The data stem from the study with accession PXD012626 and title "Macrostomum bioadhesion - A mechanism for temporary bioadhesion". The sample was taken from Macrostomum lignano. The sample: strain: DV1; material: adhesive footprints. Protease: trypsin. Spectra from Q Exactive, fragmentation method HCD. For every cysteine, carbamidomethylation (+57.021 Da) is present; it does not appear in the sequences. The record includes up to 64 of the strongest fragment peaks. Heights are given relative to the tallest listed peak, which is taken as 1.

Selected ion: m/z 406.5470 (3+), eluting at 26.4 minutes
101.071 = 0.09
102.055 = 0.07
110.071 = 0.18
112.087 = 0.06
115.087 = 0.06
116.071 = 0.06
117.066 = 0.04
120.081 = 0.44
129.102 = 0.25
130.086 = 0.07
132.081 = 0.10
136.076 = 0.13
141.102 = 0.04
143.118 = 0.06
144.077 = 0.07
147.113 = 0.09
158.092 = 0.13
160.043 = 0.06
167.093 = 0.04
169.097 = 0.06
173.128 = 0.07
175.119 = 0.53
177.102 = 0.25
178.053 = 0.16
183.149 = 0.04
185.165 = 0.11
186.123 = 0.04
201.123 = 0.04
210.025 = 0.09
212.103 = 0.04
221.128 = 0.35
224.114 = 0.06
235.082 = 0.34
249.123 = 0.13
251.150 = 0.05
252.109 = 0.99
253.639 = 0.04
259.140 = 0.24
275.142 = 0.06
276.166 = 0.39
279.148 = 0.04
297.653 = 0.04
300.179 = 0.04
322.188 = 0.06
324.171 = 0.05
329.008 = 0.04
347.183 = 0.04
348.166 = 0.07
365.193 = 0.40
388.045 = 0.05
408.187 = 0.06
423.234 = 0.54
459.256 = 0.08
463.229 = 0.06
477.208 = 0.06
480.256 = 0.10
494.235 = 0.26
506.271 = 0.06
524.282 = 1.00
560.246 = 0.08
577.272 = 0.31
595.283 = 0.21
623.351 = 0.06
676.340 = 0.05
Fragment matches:
175.119,y1 +R
276.166,y2 +T
423.234,y3 +F
524.282,y4 +T
623.351,y5 +V
252.109,b2 +NH
365.193,b3 +I
494.235,b4 +E
595.283,b5 +T
158.092,y1-NH3
259.140,y2-NH3
506.271,y4-H2O
253.639,y4-H2O(2+)
235.082,b2-NH3
347.183,b3-H2O
348.166,b3-NH3
477.208,b4-NH3
577.272,b5-H2O
676.340,b6-H2O
224.114,a2
173.128,TV-CO internal
201.123,TV internal
221.128,TF-CO internal
249.123,TF internal
251.150,HI internal
102.055,imm(E)
110.071,imm(H)
112.087,imm(R-NH3)
120.081,imm(F)
Likeliest peptide: NHIETVTFTR [0.99]
Mass error: -0.7 ppm | Bond coverage: 8 of 9 | Measured neutral mass: 1216.619 Da